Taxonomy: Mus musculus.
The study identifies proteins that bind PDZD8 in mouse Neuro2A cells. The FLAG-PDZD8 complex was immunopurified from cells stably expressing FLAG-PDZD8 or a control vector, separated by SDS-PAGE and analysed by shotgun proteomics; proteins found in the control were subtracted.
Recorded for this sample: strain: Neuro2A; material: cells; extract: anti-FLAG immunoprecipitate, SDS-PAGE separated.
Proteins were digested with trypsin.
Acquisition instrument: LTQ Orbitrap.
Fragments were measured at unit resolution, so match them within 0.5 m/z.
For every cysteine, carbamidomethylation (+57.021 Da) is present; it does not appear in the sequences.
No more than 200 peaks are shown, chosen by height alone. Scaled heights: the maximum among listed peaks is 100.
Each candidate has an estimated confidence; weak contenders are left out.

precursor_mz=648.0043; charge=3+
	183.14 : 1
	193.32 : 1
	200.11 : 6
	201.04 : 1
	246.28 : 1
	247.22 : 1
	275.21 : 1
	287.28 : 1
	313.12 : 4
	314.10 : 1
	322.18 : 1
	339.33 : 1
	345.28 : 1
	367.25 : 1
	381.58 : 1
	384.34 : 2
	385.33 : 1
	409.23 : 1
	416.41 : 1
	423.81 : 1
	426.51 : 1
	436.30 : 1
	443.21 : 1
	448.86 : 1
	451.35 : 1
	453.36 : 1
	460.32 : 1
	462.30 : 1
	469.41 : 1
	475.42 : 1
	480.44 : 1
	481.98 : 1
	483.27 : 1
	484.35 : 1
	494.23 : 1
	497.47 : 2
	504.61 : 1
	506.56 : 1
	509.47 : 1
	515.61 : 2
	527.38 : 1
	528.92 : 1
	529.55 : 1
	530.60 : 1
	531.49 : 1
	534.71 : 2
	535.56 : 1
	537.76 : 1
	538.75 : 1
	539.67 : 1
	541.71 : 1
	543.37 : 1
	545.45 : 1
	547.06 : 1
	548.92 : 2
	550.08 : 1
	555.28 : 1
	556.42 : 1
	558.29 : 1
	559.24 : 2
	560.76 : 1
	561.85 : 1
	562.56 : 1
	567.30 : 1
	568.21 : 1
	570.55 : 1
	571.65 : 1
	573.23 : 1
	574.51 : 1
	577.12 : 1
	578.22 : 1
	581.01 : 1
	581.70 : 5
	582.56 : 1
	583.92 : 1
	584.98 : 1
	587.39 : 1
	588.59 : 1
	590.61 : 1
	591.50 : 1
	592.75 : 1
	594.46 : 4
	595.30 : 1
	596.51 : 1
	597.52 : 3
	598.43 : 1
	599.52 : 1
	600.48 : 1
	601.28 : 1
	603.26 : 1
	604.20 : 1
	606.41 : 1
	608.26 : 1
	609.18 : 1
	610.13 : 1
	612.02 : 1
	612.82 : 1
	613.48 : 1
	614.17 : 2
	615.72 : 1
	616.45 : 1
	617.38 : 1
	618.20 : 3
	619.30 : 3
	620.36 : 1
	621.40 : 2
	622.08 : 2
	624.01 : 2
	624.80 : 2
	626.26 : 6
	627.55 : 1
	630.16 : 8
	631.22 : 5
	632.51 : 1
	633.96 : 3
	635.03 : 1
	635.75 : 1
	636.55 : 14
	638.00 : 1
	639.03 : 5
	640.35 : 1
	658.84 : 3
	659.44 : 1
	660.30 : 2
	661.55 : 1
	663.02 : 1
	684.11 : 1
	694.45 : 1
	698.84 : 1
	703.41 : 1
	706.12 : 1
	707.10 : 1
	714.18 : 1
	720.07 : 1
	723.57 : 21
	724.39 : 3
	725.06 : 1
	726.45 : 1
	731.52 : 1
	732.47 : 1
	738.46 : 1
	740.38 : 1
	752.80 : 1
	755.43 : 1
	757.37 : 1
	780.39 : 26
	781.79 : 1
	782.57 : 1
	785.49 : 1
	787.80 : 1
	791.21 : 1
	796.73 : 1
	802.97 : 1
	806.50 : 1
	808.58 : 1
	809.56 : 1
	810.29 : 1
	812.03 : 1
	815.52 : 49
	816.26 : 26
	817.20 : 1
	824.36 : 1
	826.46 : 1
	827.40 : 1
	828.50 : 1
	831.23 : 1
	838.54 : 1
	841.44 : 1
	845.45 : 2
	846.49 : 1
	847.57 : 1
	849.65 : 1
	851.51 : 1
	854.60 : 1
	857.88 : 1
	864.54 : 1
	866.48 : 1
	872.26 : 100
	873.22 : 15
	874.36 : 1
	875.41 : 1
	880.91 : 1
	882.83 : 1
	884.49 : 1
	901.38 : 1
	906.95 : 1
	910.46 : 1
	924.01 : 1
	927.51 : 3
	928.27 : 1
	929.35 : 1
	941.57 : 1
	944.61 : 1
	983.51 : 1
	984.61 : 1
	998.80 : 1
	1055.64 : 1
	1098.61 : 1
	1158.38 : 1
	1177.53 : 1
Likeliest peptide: AQIALEEASQQLAERER (99%)
Chemical formula: C80H136N26O30 | Theoretical neutral mass: 1940.9916 Da | Mass error: -0.3 ppm | Bonds covered: 8 of 16 | Protein match: Mitogen-activated protein kinase 6 (Mapk6, Q61532) | Position in protein: 503-519 | Observed mass: 1940.991 Da | Order not fixed by the main ion series: A1-Q2, S9-L12, A13-R17
Interpreted peaks:
- 872.26: y15^2
- 815.52: y14^2
- 780.39: y13^2
- 723.57: y12^2
- 626.26: b6
- 200.11: b2
- 581.70: y15^3
- 594.46: y10^2
- 313.12: b3
- 658.84: y11^2
- 559.24: y9^2
- 497.47: b5
- 660.30: y5
- 384.34: b4